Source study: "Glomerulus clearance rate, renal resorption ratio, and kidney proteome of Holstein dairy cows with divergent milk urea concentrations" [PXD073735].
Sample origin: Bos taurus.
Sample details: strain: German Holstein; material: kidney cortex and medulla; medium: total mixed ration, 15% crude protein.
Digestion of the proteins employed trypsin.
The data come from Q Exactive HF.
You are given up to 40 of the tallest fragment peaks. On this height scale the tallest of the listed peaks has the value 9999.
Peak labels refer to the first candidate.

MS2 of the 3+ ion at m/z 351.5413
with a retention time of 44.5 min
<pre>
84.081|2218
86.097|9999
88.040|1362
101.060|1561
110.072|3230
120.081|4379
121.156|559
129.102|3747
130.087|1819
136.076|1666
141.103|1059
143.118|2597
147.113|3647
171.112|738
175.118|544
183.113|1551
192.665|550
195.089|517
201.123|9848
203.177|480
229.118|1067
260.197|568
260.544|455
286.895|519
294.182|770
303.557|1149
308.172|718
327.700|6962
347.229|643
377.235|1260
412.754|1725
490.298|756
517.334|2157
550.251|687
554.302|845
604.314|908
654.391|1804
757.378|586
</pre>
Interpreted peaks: 147.113 (y1), 260.197 (y2), 347.229 (y3), 517.334 (y5), 654.391 (y6), 327.700 (y6++), 377.235 (y7++), 412.754 (y8++), 229.118 (b2), 129.102 (y1-H2O), 130.087 (y1-NH3), 88.040 (a1), 201.123 (a2), 143.118 (int(AV-CO)), 171.112 (int(AV)), 195.089 (int(HG)), 308.172 (int(AVH)), 84.081 (immonium K-NH3), 86.097 (immonium L/I), 110.072 (immonium H)
Top candidate: DLAVHGISIK
ID confidence: 99%
Alternative assignments: -
Modified residues: none; Precursor error: -0.5 ppm; Explained intensity: 75%; Backbone bonds with an ion: 7 of 9; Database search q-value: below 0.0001; Source protein: Cysteine--tRNA ligase, mitochondrial (CARS2, Q2KIF8); Residues: 524-533; Observed mass: 1051.602 Da